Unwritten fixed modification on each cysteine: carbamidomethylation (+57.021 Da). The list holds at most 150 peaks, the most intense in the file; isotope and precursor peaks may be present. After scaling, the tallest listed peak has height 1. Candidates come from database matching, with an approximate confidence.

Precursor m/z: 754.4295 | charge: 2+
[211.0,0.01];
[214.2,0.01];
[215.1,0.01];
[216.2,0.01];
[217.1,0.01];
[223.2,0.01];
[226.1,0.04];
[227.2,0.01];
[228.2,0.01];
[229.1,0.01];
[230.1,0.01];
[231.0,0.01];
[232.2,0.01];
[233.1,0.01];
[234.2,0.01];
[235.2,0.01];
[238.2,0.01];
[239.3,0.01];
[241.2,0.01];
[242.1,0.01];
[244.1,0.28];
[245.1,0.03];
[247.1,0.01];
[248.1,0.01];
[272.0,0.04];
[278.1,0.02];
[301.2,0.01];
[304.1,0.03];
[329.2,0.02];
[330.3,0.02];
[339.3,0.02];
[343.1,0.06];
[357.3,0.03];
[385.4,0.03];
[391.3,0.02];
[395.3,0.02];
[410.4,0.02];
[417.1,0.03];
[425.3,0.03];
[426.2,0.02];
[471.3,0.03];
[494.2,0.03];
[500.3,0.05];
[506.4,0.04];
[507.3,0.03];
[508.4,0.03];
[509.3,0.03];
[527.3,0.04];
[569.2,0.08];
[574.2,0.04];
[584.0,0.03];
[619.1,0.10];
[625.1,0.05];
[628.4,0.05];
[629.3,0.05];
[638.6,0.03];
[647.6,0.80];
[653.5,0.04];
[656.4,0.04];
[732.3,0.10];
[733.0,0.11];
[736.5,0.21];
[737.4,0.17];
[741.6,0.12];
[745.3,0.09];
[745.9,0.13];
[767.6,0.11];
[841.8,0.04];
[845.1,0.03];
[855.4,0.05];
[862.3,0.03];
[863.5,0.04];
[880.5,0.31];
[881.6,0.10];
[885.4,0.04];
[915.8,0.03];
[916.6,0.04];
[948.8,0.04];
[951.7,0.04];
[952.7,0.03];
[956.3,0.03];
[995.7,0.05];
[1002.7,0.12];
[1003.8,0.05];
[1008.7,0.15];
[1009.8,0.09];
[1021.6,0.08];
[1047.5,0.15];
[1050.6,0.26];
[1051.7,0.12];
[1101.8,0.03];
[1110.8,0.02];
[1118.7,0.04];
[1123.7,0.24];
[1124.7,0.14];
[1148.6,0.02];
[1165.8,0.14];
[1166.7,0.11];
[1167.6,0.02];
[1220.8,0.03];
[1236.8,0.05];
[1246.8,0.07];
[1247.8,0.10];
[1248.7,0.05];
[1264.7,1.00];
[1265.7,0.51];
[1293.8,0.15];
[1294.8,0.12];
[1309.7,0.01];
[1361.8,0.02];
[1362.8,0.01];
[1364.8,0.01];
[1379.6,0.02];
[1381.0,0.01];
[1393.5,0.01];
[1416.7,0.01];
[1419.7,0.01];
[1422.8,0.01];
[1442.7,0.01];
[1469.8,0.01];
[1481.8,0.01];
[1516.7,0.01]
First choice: TIGIDKINFYVPK, probability 0.50; or TLGIDKINFYVPK, probability 0.50
Precursor neutral mass: 1506.844 Da
Assignments, assuming the first:
* 1264.7 = b11
* 647.6 = y11^2
* 1265.7 = b11 13C
* 880.5 = y7
* 244.1 = y2 or a3
* 1123.7 = y9
* 1008.7 = y8
* 1293.8 = y11
* 1124.7 = y9 13C
* 1165.8 = b10
* 741.6 = b7
* 1294.8 = y11 13C
* 1002.7 = b9
* 767.6 = y6
* 1166.7 = b10 13C
* 1247.8 = b11-17
* 619.1 = y10^2
* 881.6 = y7 13C
* 745.3 = precursor-18^2
* 1009.8 = y8 13C
* 1246.8 = b11-18
* 500.3 = b5
* 1003.8 = b9 13C
* 1248.7 = b11-17 13C
* 628.4 = b6
* 855.4 = b8
* 863.5 = y7-17
* 506.4 = y4
* 653.5 = y5
* 357.3 = a4
* 385.4 = b4
* 1148.6 = b10-17

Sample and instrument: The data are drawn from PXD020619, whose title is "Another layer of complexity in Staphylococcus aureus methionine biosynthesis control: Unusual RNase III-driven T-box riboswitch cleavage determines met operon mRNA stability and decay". Sampled organism(s): Staphylococcus aureus subsp. aureus str. Newman. Proteins were proteolysed with trypsin. MS2 resolution: low (0.5 m/z tolerance).